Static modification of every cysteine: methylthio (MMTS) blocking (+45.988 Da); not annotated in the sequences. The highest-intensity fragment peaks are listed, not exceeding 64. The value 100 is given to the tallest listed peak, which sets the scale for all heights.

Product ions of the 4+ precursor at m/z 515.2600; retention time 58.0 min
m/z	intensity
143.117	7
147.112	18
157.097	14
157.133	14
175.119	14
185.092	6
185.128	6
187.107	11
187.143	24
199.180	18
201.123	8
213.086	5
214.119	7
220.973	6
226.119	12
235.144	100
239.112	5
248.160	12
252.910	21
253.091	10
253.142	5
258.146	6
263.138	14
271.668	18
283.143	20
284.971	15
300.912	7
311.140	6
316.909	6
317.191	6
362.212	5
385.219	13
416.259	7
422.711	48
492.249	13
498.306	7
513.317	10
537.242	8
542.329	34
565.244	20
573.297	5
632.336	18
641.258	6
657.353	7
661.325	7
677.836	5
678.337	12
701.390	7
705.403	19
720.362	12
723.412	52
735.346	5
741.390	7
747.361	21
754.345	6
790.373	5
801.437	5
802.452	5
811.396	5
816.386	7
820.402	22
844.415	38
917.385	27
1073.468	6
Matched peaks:
147.112	y1 +K
248.160	y2 +T
385.219	y3 +H
498.306	y4 +L
723.412	y6 +PQ
362.212	y6++
677.836	y11++
735.346	y12++ +D
820.402	y14++ +GL
263.138	b2 +YV
705.403	y6-H2O
811.396	y14-H2O++
235.144	a2
214.119	internal-GVG
Rank 1: YVGVGLDHQNHDPQLHTK
ID confidence: 0.99
Other contenders: -
Elemental formula: C90H136N28O28; Bond coverage: 9 of 17; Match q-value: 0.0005; From protein: DNA-binding protein REB1 (REB1, P21538); Taxon: Saccharomyces cerevisiae; Measured neutral mass: 2057.011 Da; Stretches of unproven order: Y1-V2, G3-V4, G5-L6, H8-D12, P13-Q14

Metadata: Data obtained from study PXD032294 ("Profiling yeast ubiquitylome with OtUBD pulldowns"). Sampled organism(s): Saccharomyces cerevisiae. Enzyme: trypsin. Source instrument: Q Exactive.